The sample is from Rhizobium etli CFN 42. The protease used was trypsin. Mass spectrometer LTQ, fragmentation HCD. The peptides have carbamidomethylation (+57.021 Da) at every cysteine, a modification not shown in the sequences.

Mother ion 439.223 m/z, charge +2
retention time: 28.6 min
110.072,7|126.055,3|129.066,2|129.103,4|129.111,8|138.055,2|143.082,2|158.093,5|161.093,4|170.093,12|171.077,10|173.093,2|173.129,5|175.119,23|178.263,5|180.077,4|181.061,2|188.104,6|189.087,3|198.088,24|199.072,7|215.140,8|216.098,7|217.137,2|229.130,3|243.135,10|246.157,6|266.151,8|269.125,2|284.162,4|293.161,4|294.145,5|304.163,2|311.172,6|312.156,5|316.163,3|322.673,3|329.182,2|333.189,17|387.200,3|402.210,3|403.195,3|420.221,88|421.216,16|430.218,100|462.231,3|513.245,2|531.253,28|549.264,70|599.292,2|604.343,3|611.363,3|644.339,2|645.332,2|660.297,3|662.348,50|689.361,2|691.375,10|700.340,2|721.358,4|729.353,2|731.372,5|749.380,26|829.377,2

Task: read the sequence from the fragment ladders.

Precursor: m/z 439.223; charge: 2+; neutral mass: 876.431 Da.

y ions: C-terminus first, starting mass water plus a proton (19.018):
y1 175.119: +156.101 = R
y2 246.157: +71.038 = A
y3 333.189: +87.032 = S
y4 420.221: +87.032 = S
y5 549.264: +129.043 = E
y6 662.348: +113.084 = L/I
y7 749.380: +87.032 = S
Subtracting the last y ion from MH+: 128.06 = Q

For the b series, read from the N-terminus and start from a proton (1.007):
b2 216.098: +215.091 = perhaps N + T, or Q + S (order unknown)
b3 329.182: +113.084 = L/I

With a calculated mass of 876.430 Da, QSLESSAR is the matched peptide. The mass differences alone cannot distinguish L from I.

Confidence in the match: confident, 99%
Ions assigned: 158.09 [y1-17], 175.12 [y1], 188.10 [a2], 198.09 [b2-18], 199.07 [b2-17], 215.14 [int LE-28], 216.10 [b2], 229.13 [y2-17], 243.14 [int LE], 246.16 [y2], 311.17 [b3-18], 312.16 [b3-17], 316.16 [y3-17], 322.67 [y6-18(2+)], 329.18 [b3], 333.19 [y3], 402.21 [y4-18], 403.20 [y4-17], 420.22 [y4], 430.22 [prec-18(2+)], 531.25 [y5-18], 549.26 [y5], 644.34 [y6-18], 662.35 [y6], 731.37 [y7-18], 749.38 [y7]